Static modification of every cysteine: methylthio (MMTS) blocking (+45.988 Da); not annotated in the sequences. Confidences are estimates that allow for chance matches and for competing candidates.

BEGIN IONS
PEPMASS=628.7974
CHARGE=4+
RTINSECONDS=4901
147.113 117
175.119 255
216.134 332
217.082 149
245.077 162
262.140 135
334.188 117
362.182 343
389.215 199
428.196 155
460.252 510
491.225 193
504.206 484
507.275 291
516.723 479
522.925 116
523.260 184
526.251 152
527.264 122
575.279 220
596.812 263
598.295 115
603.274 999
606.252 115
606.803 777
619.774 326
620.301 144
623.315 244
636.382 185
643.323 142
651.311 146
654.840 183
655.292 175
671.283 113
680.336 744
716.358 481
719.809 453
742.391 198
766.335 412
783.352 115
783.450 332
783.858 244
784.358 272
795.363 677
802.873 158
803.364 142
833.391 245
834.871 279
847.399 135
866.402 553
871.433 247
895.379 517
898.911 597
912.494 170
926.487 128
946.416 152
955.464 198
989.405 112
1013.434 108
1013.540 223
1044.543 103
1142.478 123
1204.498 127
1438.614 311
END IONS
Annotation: {"y1+ +K": 147.113, "y2+ +D": 262.140, "y4+ +TY": 526.251, "y5+ +E": 655.292, "y6+ +Q": 783.352, "y7+ +Y": 946.416, "y9+ +EE": 1204.498, "y10++ +H": 671.283, "y11+ +P": 1438.614, "y11++": 719.809, "y12++ +K": 783.858, "y13++ +V": 833.391, "y14++ +M": 898.911, "b4+": 504.206, "b5+ +V": 603.274, "b6+ +I": 716.358, "b7+ +M": 847.399, "b11++": 654.840, "b13+++ +EE": 522.925, "a5+": 575.279, "b13+++ isotope": 523.260, "y12++ isotope": 784.358}
Proposed sequence: RPTCVIMVKPHEEYQETYDK
Confidence in the match: high, 99%
Could also be: n/a
Modified residues: only the fixed ones
Chemical formula: C109H170N28O34S3
Calculated monoisotopic mass: 2511.1596 Da
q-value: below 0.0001
Neutral mass: 2511.160 Da
Likely interfering peptide: SKPGAAMVEM(+15.99)ADGYAVDR, 3+, precursor 628.63. Ions: y1+ 175.119, b2+ 216.134, y3+ 389.215, y4+ 460.252, y5+ 623.315, b7+ 643.323, y6+ 680.336, b8+ 742.391, y7+ 795.363, y8+ 866.402, b9+ 871.433, y9+ 1013.434, y10+ 1142.478

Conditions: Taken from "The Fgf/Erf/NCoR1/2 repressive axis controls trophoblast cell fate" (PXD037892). The sample was taken from Mus musculus. Experimental condition: strain: TSGFP trophoblast stem cell line; material: trophoblast stem cells; genotype: Tbl1x-3xFlag overexpression; treatment: PD0325901; dose: 3 µM; extract: anti-FLAG co-immunoprecipitation of nuclear extract, on-bead digest; method: Orbitrap Fusion Lumos. Protease used: trypsin. Peptides were fragmented with HCD.